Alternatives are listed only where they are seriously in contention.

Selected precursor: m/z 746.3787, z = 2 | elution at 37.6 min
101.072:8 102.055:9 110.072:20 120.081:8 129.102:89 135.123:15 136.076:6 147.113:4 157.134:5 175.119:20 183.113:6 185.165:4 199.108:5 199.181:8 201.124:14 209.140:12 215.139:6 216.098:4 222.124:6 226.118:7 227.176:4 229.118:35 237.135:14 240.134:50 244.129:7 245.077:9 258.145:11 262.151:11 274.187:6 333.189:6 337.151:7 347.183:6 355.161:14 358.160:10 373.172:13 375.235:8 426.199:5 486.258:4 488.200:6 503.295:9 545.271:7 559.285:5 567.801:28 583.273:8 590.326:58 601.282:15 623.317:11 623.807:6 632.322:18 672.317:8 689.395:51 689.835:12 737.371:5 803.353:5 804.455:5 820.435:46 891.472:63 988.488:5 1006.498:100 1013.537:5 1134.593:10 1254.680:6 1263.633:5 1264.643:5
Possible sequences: {"LDEKDAMVSQLSR": "99%"}
Error: +2.0 ppm | Explained intensity: 72% | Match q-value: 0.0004 | Organism: Mus musculus | Measured neutral mass: 1490.743 Da | Peptide ends: one end was not made by the enzyme
Peak labels:
101.072	imm Q
102.055	imm E
175.119	y1
201.124	a2
216.098	SQ internal
229.118	b2
240.134	EK-H2O internal
244.129	KD internal
245.077	DE internal
258.145	EK internal
262.151	y2
355.161	DEK-H2O internal
358.160	b3
373.172	DEK internal
375.235	y3
486.258	b4
488.200	DEKD internal
503.295	y4
559.285	y10-NH3^2+
567.801	y10^2+
583.273	b5-H2O
590.326	y5
601.282	b5
623.317	y11-H2O^2+
623.807	y11-NH3^2+
632.322	y11^2+
672.317	b6
689.395	y6
689.835	y12^2+
737.371	precursor-H2O^2+
803.353	b7
820.435	y7
891.472	y8
988.488	y9-H2O
1006.498	y9
1134.593	y10
1263.633	y11
1264.643	y11 isotope

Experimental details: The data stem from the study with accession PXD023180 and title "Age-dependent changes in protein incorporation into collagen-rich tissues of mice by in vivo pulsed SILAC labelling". The sample was sourced from Mus musculus. Sample conditions: treatment: pulsed SILAC heavy lysine diet. Cleavage enzyme: trypsin. The peptide ions were fragmented by HCD.